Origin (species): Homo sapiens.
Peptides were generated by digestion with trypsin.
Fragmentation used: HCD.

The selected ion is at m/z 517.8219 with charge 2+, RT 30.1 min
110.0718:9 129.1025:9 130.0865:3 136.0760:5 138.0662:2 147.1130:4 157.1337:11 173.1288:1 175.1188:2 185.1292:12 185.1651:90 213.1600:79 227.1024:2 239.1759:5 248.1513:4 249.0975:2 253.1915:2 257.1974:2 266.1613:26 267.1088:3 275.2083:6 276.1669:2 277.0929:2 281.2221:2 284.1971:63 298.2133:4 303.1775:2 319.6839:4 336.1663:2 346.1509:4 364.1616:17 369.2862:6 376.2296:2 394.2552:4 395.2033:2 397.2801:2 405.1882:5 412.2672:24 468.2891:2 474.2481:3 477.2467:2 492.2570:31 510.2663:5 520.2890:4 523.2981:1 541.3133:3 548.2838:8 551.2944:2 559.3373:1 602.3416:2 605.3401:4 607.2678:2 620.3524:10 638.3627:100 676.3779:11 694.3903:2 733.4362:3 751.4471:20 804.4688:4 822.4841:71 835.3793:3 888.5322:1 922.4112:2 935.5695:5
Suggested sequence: VLALPEHKK
How sure: confident
Monoisotopic mass: 1033.6284 Da
Precursor mass error: +0.8 ppm
Bonds covered: 8 of 8
Neutral mass: 1033.629 Da
Order taken from the database: none
Fragment annotation:
147.11: y1
275.21: y2
412.27: y3
541.31: y4
638.36: y5
319.68: y5^2
751.45: y6
376.23: y6^2
822.48: y7
935.57: y8
468.29: y8^2
213.16: b2
284.20: b3
397.28: b4
888.53: b8
129.10: y1-18
130.09: y1-17
257.20: y2-18
394.26: y3-18
523.30: y4-18
620.35: y5-18
733.44: y6-18
804.47: y7-18
185.17: a2
369.29: a4
157.13: internal LA-28
185.13: internal LA
227.10: internal PE
249.10: internal EH-18
266.16: internal HK
267.11: internal EH
298.21: internal LAL
346.15: internal PEH-18
364.16: internal PEH
395.20: internal EHK
477.25: internal LPEH
492.26: internal PEHK
110.07: imm H